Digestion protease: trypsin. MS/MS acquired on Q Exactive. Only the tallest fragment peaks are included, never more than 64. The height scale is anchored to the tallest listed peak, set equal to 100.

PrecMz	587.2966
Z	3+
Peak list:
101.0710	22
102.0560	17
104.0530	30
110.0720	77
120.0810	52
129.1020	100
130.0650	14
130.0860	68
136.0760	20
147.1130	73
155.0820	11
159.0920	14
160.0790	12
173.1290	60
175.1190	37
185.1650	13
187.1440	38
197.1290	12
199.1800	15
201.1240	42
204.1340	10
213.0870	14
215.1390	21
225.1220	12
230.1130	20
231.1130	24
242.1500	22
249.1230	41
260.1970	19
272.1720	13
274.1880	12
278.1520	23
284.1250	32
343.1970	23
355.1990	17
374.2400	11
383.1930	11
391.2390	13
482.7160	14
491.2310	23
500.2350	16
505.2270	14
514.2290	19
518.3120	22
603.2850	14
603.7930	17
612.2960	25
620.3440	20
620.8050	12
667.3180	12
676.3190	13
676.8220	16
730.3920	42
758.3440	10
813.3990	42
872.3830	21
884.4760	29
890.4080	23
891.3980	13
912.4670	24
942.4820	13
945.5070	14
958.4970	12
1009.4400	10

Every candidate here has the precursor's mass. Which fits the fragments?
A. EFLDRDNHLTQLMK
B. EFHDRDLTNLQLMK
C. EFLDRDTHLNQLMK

The answer is A.

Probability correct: 99%
Annotation:
| m/z | ion |
|---|---|
| 147.1130 | y1 |
| 278.1520 | y2 |
| 391.2390 | y3 |
| 620.3440 | y5 |
| 505.2270 | b4 |
| 890.4080 | b7 |
| 514.2290 | b8 2+ |
| 129.1020 | y1-H2O |
| 130.0860 | y1-NH3 |
| 758.3440 | b6-H2O |
| 872.3830 | b7-H2O |
| 1009.4400 | b8-H2O |
| 612.2960 | b10-H2O 2+ |
| 676.3190 | b11-H2O 2+ |
| 676.8220 | b11-NH3 2+ |
| 102.0560 | a1 |
| 249.1230 | a2 |
| 343.1970 | internal LTQ |
| 101.0710 | imm Q |
| 104.0530 | imm M |
| 110.0720 | imm H |
| 120.0810 | imm F |